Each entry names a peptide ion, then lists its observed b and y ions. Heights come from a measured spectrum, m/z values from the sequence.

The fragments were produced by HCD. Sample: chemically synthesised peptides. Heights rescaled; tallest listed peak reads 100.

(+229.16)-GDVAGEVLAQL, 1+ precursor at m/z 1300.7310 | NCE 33
- 260.16 2% "y2"
- 287.19 4% "b1"
- 402.22 35% "b2"
- 501.29 23% "b3"
- 572.32 30% "b4"
- 629.35 15% "b5"
- 758.39 100% "b6"
- 857.46 80% "b7"
- 970.54 68% "b8"
- 1041.58 43% "b9"
- 1169.64 21% "b10"

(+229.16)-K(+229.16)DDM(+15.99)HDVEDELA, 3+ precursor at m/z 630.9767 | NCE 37
- 203.14 25% "y2"
- 294.22 2% "b1^2"
- 351.73 21% "b2^2"
- 409.24 100% "b3^2"
- 482.76 18% "b4^2"
- 551.29 21% "b5^2"
- 587.43 5% "b1"
- 608.81 96% "b6^2"
- 658.34 16% "b7^2"
- 702.46 9% "b2"
- 722.86 14% "b8^2"
- 780.37 46% "b9^2"
- 817.48 20% "b3"
- 844.90 11% "b10^2"

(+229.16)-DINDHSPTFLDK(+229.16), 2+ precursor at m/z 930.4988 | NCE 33
- 345.20 33% "b1"
- 376.28 84% "y1"
- 458.28 15% "b2"
- 491.30 19% "y2"
- 572.32 13% "b3"
- 604.39 13% "y3"
- 687.35 100% "b4"
- 751.46 8% "y4"
- 758.40 5% "y11^2"
- 824.41 34% "b5"
- 911.44 41% "b6"
- 949.56 75% "y6"
- 1036.59 29% "y7"
- 1109.54 3% "b8"
- 1173.65 31% "y8"
- 1256.61 5% "b9"
- 1288.67 4% "y9"
- 1402.72 6% "y10"
- 1484.72 19% "b11"
- 1515.80 3% "y11"

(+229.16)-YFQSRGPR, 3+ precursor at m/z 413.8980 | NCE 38
- 165.10 9% "y3^2"
- 175.12 77% "y1"
- 243.15 4% "y4^2"
- 272.17 16% "y2"
- 329.19 64% "y3"
- 350.70 5% "y6^2"
- 393.23 100% "b1"
- 424.23 15% "y7^2"
- 484.76 6% "b6^2"
- 533.29 11% "b7^2"
- 540.30 35% "b2"
- 668.36 16% "b3"
- 847.45 5% "y7"

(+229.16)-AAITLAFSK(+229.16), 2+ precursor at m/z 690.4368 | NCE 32
- 301.21 49% "b1"
- 372.24 74% "b2"
- 376.28 26% "y1"
- 463.31 39% "y2"
- 485.33 72% "b3"
- 586.38 51% "b4"
- 610.38 51% "y3"
- 681.41 100% "y4"
- 699.46 45% "b5"
- 770.50 46% "b6"
- 794.50 31% "y5"
- 895.55 57% "y6"
- 917.57 17% "b7"
- 1004.60 7% "b8"
- 1008.63 21% "y7"
- 1079.67 24% "y8"

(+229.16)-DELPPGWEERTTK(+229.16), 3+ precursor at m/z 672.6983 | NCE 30
- 345.20 47% "b1"
- 367.74 41% "y4^2"
- 376.28 28% "y1"
- 432.26 100% "y5^2"
- 474.24 69% "b2"
- 477.32 19% "y2"
- 496.78 3% "y6^2"
- 578.37 28% "y3"
- 587.32 94% "b3"
- 589.82 3% "y7^2"
- 618.33 6% "y8^2"
- 666.86 12% "y9^2"
- 684.38 9% "b4"
- 715.39 97% "y10^2"
- 719.86 12% "b10^2"
- 771.93 22% "y11^2"
- 836.45 16% "y12^2"
- 838.45 12% "b6"
- 1024.53 6% "b7"
- 1153.57 9% "b8"
- 1332.71 3% "y9"
- 1429.76 3% "y10"

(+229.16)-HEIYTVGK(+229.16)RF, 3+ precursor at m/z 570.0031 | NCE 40
- 166.09 8% "y1"
- 184.12 4% "b1^2"
- 248.64 14% "b2^2"
- 305.18 13% "b3^2"
- 322.19 6% "y2"
- 367.23 41% "b1"
- 386.71 11% "b4^2"
- 418.27 5% "y5^2"
- 437.24 5% "b5^2"
- 468.80 4% "y6^2"
- 496.27 100% "b2"
- 550.33 8% "y7^2"
- 606.87 30% "y8^2"
- 609.36 56% "b3"
- 671.39 34% "y9^2"
- 693.91 10% "b8^2"
- 736.47 8% "y4"
- 772.42 24% "b4"
- 835.54 6% "y5"
- 873.47 11% "b5"
- 936.58 13% "y6"
- 1099.65 16% "y7"
- 1212.73 10% "y8"
- 1341.77 15% "y9"

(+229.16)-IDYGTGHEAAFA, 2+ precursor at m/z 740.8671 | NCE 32
- 237.12 5% "y2"
- 343.25 5% "b1"
- 458.28 18% "b2"
- 487.25 72% "b7^2"
- 551.77 100% "b8^2"
- 587.29 46% "b9^2"
- 621.34 4% "b3"
- 622.81 10% "b10^2"
- 678.37 7% "b4"

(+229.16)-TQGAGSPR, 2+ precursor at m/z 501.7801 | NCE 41
- 175.12 64% "y1"
- 272.17 44% "y2"
- 331.22 48% "b1"
- 359.20 7% "y3"
- 416.23 11% "y4"
- 459.28 30% "b2"
- 487.26 13% "y5"
- 516.30 62% "b3"
- 544.28 41% "y6"
- 587.34 49% "b4"
- 644.36 100% "b5"
- 672.34 34% "y7"
- 731.39 80% "b6"

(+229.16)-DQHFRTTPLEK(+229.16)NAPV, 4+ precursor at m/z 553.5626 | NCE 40
- 215.14 100% "y2"
- 286.18 3% "y3"
- 305.66 3% "b3^2"
- 345.20 20% "b1"
- 372.53 6% "b7^3"
- 379.20 1% "b4^2"
- 404.88 3% "b8^3"
- 457.25 5% "b5^2"
- 473.26 5% "b2"
- 485.59 2% "b10^3"
- 507.77 2% "b6^2"
- 558.29 20% "b7^2"
- 604.68 28% "b11^3"
- 606.82 1% "b8^2"
- 610.31 6% "b3"
- 642.69 70% "b12^3"
- 663.36 11% "b9^2"
- 666.37 13% "b13^3"
- 727.88 8% "b10^2"
- 906.51 4% "b11^2"

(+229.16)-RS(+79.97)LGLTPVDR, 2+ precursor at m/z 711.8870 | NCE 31
- 175.12 100% "y1"
- 290.15 3% "y2"
- 386.27 24% "b1"
- 486.27 17% "y4"
- 587.31 6% "y5"
- 624.83 4% "b9^2"
- 700.40 3% "y6"
- 757.42 7% "y7"
- 836.46 2% "b5"
- 870.50 10% "y8"
- 1248.66 5% "b9"